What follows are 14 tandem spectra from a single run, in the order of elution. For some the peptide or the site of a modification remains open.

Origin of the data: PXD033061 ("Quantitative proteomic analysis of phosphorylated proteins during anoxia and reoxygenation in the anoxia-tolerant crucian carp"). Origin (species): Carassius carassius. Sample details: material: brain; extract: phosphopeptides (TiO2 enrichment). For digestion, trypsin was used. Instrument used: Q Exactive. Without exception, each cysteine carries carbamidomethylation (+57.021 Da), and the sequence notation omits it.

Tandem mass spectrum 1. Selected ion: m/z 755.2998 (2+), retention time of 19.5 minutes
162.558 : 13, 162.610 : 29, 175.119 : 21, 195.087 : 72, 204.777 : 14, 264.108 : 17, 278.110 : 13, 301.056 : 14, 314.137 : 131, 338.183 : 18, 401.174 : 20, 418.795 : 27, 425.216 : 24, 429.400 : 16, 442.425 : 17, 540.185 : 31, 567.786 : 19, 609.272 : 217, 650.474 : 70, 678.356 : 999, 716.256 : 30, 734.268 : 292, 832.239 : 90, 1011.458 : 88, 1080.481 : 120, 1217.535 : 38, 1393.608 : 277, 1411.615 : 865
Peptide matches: unassigned

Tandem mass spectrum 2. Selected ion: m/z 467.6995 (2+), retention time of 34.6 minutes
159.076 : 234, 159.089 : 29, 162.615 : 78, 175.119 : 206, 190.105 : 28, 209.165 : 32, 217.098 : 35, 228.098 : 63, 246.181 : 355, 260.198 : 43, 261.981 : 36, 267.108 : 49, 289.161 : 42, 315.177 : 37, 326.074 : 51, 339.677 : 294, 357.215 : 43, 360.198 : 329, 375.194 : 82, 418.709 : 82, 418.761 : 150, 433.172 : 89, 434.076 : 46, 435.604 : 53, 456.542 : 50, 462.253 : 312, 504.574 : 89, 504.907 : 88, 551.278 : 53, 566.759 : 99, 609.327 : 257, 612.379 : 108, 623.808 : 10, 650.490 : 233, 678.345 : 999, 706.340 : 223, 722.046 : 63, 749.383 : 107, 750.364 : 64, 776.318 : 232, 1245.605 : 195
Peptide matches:
  SAS[Phospho]FSEVK 90%
PTMs: phosphorylation on S3
Bonds covered: 4 of 7
Residues whose order the peaks leave open: S1-A2, S5-E6, V7-K8
Fragment matches: b2 (159.08) | b3-H3PO4 (228.10) | y2 (246.18) | b3 (326.07) | y6-H3PO4²⁺ (339.68) | y3-H2O (357.22) | y7-H3PO4²⁺ (375.19) | precursor-H3PO4²⁺ (418.71) | y4 (462.25) | y5 (609.33) | y6-H3PO4 (678.35) | y7-H3PO4 (749.38) | y6 (776.32)

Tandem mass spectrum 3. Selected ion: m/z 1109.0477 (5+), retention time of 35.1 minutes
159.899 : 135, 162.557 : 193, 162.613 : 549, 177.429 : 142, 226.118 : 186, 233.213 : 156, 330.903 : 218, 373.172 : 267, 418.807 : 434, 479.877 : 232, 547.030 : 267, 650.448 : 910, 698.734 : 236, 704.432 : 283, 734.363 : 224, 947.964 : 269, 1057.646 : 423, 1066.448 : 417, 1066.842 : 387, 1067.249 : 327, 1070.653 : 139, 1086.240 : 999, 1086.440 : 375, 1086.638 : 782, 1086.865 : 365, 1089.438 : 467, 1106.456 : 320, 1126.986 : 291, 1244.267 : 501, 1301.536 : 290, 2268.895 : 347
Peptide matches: no confident match

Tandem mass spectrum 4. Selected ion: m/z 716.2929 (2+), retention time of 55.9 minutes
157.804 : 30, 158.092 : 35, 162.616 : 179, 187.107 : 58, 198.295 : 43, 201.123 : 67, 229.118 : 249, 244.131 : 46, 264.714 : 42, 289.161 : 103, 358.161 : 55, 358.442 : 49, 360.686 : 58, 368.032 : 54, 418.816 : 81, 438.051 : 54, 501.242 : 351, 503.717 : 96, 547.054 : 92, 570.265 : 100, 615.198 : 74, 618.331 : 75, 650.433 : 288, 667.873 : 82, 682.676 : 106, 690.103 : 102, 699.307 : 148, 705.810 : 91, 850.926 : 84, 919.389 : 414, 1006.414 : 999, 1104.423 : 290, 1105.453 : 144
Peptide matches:
  LDVSGYES[Phospho]PDNR 80%
  something unlisted 20%
Fragment matches: y1-NH3 (158.09) | internal VS (187.11) | a2 (201.12) | b2 (229.12) | internal VSG (244.13) | y2 (289.16) | y4 (501.24) | y9-H3PO4²⁺ (503.72) | y5-H3PO4 (570.27) | y6-H3PO4 (699.31) | y8-H3PO4 (919.39) | y9-H3PO4 (1006.41)

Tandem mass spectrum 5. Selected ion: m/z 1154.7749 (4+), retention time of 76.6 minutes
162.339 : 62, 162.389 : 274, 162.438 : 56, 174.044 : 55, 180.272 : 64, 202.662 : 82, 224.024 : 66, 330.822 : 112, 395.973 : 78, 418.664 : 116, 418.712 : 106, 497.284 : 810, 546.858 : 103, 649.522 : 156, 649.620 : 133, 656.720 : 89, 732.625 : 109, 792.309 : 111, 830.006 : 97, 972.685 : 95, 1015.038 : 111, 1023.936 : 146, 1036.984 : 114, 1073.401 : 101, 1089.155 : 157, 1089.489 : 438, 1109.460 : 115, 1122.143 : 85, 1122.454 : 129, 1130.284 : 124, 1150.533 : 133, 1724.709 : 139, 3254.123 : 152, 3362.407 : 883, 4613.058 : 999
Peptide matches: not identified

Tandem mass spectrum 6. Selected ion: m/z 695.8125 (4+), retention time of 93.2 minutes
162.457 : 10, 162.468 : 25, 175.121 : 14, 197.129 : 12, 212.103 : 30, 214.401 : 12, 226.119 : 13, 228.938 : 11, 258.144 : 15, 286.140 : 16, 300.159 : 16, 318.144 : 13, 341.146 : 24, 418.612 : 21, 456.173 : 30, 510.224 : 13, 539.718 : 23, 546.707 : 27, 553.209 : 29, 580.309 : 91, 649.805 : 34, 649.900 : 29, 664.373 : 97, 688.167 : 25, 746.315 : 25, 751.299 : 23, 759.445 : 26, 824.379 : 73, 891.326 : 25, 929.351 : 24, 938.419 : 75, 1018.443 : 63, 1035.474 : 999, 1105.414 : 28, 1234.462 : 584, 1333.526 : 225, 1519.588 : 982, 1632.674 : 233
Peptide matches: unidentified

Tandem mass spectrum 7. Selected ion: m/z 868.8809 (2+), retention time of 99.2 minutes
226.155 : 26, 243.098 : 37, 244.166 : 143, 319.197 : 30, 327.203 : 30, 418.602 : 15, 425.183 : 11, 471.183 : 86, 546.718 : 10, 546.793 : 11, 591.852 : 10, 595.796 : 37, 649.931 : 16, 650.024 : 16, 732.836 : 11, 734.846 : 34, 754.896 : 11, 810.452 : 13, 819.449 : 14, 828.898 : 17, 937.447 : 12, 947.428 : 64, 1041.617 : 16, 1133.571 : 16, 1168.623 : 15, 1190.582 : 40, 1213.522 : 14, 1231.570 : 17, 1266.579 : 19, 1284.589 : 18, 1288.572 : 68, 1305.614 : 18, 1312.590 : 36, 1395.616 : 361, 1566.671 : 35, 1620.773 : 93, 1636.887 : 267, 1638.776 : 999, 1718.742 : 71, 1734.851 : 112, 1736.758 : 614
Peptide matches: unknown

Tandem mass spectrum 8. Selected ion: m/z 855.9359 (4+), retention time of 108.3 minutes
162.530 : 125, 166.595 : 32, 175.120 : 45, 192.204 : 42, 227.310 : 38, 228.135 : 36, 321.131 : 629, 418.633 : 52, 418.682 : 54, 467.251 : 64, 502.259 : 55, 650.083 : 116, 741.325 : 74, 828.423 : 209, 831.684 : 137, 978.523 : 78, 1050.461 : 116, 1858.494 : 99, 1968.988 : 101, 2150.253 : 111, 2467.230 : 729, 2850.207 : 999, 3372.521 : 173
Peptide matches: unidentified

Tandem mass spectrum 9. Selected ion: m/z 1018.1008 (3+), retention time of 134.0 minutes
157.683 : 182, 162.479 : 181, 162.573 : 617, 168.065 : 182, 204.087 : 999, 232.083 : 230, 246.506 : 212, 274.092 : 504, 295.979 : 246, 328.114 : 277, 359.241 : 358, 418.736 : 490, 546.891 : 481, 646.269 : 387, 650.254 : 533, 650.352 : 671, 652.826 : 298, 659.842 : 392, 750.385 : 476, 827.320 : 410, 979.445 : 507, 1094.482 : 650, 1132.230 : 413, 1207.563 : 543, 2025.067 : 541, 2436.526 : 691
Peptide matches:
  TLDPDDMVYCGVYDNSLDNDNYNLAR 60%
  something unlisted 40%
Fragment matches: internal DPD (328.11) | y3 (359.24) | y6 (750.39) | y8 (979.45) | y9 (1094.48) | y10 (1207.56)

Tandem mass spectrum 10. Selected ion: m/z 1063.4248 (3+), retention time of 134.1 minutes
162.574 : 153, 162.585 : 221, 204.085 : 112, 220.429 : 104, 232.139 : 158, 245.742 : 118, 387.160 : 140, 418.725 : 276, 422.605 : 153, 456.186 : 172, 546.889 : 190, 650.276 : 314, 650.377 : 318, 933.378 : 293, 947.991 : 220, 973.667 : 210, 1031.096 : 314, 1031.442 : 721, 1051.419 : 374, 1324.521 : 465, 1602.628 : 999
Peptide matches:
  DRDS[Phospho]WGSFVDKNVYDWSSEEEETDGR 55%
  DRDSWGS[Phospho]FVDKNVYDWSSEEEETDGR 30%
The site of the modification is ambiguous.
Fragment matches (first sequence): y2 (232.14) | b3 (387.16) | b4-H3PO4 (456.19) | b8-H3PO4 (933.38) | y9 (1051.42) | y11 (1324.52)

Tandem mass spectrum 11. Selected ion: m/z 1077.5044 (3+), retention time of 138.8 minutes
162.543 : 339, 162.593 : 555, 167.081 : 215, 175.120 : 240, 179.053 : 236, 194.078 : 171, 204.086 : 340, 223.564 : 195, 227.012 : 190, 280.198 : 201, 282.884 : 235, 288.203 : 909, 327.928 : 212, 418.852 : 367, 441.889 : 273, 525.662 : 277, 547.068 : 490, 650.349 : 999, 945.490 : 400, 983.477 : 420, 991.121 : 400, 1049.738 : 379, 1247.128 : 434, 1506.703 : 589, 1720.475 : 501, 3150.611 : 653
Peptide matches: no peptide assigned

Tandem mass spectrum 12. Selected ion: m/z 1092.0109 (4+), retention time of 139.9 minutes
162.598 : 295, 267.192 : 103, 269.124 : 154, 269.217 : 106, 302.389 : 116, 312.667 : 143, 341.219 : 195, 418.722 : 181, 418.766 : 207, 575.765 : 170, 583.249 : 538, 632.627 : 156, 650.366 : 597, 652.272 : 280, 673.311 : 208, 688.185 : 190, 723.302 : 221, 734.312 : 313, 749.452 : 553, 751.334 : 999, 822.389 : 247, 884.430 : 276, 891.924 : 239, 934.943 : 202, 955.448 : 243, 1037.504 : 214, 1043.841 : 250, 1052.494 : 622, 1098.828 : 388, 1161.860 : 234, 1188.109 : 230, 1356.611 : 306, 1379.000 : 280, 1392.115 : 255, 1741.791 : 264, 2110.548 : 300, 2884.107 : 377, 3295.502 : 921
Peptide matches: unidentified

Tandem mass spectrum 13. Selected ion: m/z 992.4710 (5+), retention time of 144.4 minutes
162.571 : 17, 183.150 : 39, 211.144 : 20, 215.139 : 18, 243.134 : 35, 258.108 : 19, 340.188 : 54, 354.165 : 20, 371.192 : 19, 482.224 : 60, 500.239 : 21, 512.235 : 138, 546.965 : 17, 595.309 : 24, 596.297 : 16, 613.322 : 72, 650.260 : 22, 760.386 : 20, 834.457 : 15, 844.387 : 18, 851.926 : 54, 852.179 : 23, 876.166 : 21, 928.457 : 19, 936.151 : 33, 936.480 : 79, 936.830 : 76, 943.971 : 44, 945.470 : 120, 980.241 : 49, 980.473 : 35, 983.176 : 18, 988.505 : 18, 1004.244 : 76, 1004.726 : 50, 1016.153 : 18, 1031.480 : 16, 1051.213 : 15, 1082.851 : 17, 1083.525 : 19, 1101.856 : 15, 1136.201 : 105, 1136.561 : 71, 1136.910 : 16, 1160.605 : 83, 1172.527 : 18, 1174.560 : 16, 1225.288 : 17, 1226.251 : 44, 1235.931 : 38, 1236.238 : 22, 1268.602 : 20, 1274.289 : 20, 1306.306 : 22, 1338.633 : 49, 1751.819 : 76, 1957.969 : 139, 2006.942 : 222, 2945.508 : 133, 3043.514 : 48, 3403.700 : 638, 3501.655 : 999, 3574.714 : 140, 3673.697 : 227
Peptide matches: no confident match

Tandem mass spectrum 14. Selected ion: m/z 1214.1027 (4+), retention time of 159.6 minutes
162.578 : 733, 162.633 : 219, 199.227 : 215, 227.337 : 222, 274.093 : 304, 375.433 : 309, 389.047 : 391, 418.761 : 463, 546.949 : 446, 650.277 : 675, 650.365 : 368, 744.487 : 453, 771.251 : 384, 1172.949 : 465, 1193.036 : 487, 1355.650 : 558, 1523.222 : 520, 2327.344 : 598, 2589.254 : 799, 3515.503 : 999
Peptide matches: unidentified